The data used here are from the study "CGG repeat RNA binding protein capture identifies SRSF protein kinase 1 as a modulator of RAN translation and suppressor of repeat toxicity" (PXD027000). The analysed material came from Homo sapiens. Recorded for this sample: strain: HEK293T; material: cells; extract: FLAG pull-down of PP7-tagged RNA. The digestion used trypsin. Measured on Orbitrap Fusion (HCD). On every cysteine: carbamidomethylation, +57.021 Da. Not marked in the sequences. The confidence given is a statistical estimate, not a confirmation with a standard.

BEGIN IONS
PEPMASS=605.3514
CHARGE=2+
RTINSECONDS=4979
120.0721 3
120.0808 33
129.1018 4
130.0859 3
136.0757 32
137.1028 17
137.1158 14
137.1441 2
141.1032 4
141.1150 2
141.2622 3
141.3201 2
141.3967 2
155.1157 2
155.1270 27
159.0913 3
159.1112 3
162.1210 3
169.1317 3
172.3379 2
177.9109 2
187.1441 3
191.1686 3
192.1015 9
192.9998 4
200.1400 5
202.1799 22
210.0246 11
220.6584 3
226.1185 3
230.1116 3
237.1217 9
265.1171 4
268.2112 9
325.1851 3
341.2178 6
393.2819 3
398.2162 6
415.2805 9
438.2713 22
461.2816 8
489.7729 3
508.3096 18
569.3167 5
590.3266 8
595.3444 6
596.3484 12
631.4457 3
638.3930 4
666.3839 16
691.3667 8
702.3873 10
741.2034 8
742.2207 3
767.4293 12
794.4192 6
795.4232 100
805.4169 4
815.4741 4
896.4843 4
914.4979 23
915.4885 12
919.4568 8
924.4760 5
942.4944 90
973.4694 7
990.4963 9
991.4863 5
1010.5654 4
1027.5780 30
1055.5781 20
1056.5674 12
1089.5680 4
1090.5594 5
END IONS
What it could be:
#1 R(+10.01)ILDSAEFIK(+8.01) - 99%
Mods: a heavy SILAC label on R1 and a heavy SILAC label on K10 | Calculated mass: 1208.6884 Da | Mass error: -0.1 ppm | Intensity explained: 57% | Backbone bonds with an ion: 7 of 9 | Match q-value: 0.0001
Explained peaks: 120.0808: imm(F), 137.1158: y1-H2O, 155.1270: y1, 268.2112: y2, 325.1851: b6-NH3²⁺, 393.2819: b3, 398.2162: b7²⁺, 415.2805: y3, 508.3096: b4, 595.3444: b5, 596.3484: p-H2O²⁺, 666.3839: b6, 702.3873: y6, 767.4293: a7, 795.4232: b7, 914.4979: a8, 924.4760: b8-H2O, 942.4944: b8, 1027.5780: a9, 1055.5781: b9